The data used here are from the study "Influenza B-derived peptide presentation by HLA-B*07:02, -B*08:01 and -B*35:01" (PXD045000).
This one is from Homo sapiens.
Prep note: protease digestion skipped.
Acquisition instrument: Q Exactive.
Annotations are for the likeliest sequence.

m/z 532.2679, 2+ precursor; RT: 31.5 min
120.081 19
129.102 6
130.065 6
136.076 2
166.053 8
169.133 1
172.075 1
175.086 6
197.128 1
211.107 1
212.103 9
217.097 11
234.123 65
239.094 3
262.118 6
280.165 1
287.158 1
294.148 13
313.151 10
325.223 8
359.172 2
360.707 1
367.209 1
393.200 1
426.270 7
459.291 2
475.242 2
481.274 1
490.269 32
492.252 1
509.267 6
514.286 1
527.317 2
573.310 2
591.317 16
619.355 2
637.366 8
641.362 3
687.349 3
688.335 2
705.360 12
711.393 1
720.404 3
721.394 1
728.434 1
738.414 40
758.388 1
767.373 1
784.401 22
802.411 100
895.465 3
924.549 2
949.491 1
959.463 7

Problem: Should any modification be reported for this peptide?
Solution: Yes: oxidation on M9.

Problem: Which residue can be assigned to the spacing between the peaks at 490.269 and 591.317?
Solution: For a gap of 101.048, the match is threonine (T), with residue mass 101.048.

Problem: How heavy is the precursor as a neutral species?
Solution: Computed: 1062.521 Da. Method: (m/z − 1.00728) × 2.

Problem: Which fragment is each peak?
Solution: 802.41 = y7, 234.12 = a2, 738.41 = y7-CH4SO, 490.27 = y4, 784.40 = y7-H2O, 120.08 = immonium F, 591.32 = y5, 294.15 = y2, 705.36 = y6, 313.15 = int PNT, 212.10 = int PN, 166.05 = y1, 637.37 = int PNTPVK, 325.22 = int PVK, 426.27 = y4-CH4SO, 262.12 = b2, 687.35 = y6-H2O, 641.36 = y6-CH4SO, 573.31 = y5-H2O, 359.17 = b3, 475.24 = y8++, 688.34 = y6-NH3, 527.32 = y5-CH4SO, 287.16 = y5-H2O++, 197.13 = int PV, 393.20 = y7-NH3++, 169.13 = int PV-CO

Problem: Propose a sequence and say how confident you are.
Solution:
- NFPNTPVKM(+15.99) 99%

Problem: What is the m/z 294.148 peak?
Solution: m/z 294.148 corresponds to y2, i.e. the last 2 residues (KM), charge 1+.

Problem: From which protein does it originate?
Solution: Lysine-specific demethylase 9 (RSBN1, Q5VWQ0), residues 432 to 440.